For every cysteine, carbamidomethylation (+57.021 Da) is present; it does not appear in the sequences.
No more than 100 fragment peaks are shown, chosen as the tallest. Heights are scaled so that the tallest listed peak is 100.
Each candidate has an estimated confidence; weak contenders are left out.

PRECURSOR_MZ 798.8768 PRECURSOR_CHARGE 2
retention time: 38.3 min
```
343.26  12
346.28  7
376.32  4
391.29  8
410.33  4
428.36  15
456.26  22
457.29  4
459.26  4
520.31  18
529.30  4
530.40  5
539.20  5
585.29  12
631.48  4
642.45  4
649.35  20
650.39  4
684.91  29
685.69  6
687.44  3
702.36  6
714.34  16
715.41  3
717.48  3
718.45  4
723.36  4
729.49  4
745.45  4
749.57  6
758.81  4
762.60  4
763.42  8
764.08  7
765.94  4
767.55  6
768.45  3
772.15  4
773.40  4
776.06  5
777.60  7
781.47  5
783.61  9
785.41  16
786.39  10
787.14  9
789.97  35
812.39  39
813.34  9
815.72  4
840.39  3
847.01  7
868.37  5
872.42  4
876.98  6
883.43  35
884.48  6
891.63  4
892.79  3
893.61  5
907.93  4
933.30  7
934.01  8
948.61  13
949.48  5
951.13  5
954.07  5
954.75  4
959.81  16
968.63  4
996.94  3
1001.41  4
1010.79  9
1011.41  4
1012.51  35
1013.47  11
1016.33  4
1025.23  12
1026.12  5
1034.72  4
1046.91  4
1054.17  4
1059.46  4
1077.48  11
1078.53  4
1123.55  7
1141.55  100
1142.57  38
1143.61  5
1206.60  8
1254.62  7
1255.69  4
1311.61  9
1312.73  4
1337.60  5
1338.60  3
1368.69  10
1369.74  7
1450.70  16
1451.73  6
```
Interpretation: DLGGIEEAYEEMLK
Posterior probability: 99%
Mods: none; Chemical formula: C69H109N15O26S; Monoisotopic mass: 1595.7389 Da; Bond coverage: 12 of 13; Source protein: Phosphoribosylaminoimidazole-succinocarboxamide synthase (purC, A0AAC9QVI7); Location: 218-231; Observed mass: 1595.739 Da; Order taken from the database: D1-L2
Ion assignments:
343.26 b4
391.29 y3
428.36 a5
456.26 b5
457.29 b5 13C
520.31 y4
585.29 b6
649.35 y5
650.39 y5 13C
684.91 y12++
714.34 b7
715.41 b7 13C
785.41 b8
786.39 b8 13C
789.97 p-H2O++
812.39 y6
813.34 y6 13C
883.43 y7
884.48 y7 13C
1012.51 y8
1013.47 y8 13C
1059.46 b10-H2O
1077.48 b10
1078.53 b10 13C
1123.55 y9-H2O
1141.55 y9
1142.57 y9 13C
1206.60 b11
1254.62 y10
1255.69 y10 13C
1311.61 y11
1312.73 y11 13C
1337.60 b12
1338.60 b12 13C
1368.69 y12
1369.74 y12 13C
1450.70 b13
1451.73 b13 13C

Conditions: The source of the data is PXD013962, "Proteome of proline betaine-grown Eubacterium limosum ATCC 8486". Taxon: Eubacterium limosum. Conditions of this sample: strain: ATCC 8486; material: cells; medium: defined medium with 50 mM proline betaine; treatment: growth substrate proline betaine. Cleaved with trypsin. Analysis was carried out on Orbitrap Fusion. Fragment m/z values are accurate only to about 0.5.